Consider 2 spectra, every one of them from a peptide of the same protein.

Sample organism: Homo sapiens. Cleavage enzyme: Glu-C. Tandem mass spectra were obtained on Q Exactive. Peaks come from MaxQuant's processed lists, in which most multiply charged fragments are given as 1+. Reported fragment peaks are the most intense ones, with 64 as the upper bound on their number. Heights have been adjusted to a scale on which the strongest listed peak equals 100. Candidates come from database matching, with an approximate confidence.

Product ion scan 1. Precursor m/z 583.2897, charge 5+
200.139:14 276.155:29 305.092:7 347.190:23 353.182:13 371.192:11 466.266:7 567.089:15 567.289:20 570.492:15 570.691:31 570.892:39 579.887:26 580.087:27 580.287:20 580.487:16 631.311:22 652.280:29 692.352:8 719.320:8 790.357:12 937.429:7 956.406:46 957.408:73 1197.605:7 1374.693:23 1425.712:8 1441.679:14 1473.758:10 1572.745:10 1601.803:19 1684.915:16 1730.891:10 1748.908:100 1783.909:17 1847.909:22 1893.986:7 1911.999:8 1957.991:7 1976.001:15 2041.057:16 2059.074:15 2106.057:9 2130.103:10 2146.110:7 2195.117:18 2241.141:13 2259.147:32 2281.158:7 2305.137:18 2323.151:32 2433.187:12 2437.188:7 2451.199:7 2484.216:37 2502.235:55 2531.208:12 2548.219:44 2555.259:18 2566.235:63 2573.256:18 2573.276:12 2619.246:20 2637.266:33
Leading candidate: HNERDRRIYANM[+15.9949]FKKFAEQDAKE
How sure: 0.99
Competing matches: none close
Fragment annotation:
y(2): 276.155
y(3): 347.190
y(6): 719.320
y(7): 790.357
y(8): 937.429
b(5): 652.280
b(11): 1425.712
b(12): 1572.745
b(14): 1847.909
b(15): 1976.001
b(18): 2323.151
b(19): 2451.199
b(20): 2566.235
b(21): 2637.266
y(17)-64: 2041.057
b(14)-64: 1783.909
b(15)-64: 1911.999
b(15)-18: 1957.991
b(16)-64: 2059.074
b(16)-17: 2106.057
b(17)-64: 2130.103
b(18)-64: 2259.147
b(18)-18: 2305.137
b(19)-18: 2433.187
b(20)-64: 2502.235
b(20)-18: 2548.219
b(21)-64: 2573.276
b(21)-18: 2619.246
precursor-64^5: 570.492
precursor-17^5: 579.887
precursor-64^5 iso1: 570.691
precursor-64^5 iso2: 570.892
precursor-17^5 iso1: 580.087
precursor-17^5 iso2: 580.287
precursor-17^5 iso3: 580.487

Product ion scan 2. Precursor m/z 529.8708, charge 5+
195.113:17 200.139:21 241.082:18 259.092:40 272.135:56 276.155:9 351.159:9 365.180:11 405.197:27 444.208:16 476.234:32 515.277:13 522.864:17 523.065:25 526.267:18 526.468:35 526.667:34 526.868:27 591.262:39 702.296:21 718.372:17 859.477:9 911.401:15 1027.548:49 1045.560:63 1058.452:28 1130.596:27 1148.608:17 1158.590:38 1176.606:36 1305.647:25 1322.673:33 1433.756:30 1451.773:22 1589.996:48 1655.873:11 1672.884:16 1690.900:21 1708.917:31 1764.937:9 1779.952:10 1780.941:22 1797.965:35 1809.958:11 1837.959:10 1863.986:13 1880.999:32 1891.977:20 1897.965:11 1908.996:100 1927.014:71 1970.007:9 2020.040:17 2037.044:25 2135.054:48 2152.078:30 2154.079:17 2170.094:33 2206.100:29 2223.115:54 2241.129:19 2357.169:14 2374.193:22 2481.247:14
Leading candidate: RDRRIYANMFKKFAEQDAKEE
How sure: 0.99
Competing matches: none close
Fragment annotation:
y(3): 405.197
y(4): 476.234
y(5): 591.262
y(19): 2374.193
b(2): 272.135
b(8): 1045.560
b(9): 1176.606
b(11): 1451.773
b(14): 1797.965
b(15): 1927.014
b(17): 2170.094
b(18): 2241.129
y(2)-18: 259.092
y(6)-17: 702.296
y(6)-18^2: 351.159
y(19)-17: 2357.169
b(8)-18: 1027.548
b(9)-18: 1158.590
b(11)-18: 1433.756
b(13)-18: 1708.917
b(14)-18: 1779.952
b(14)-17: 1780.941
b(15)-18: 1908.996
b(16)-18: 2037.044
b(17)-18: 2152.078
b(18)-18: 2223.115
b(20)-17: 2481.247
a(9): 1148.608
precursor-18^5: 526.267
precursor-17^5: 526.468
int AK: 200.139
int DAKE: 444.208
precursor-17^5 iso1: 526.667
precursor-17^5 iso2: 526.868

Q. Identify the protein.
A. Peptidyl-prolyl cis-trans isomerase FKBP5 (FKBP5, Q13451).

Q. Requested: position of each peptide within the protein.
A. HNERDRRIYANMFKKFAEQDAKE (401-423), RDRRIYANMFKKFAEQDAKEE (404-424).

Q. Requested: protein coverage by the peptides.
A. The peptides cover 24 of the 457 residues, i.e. 5%.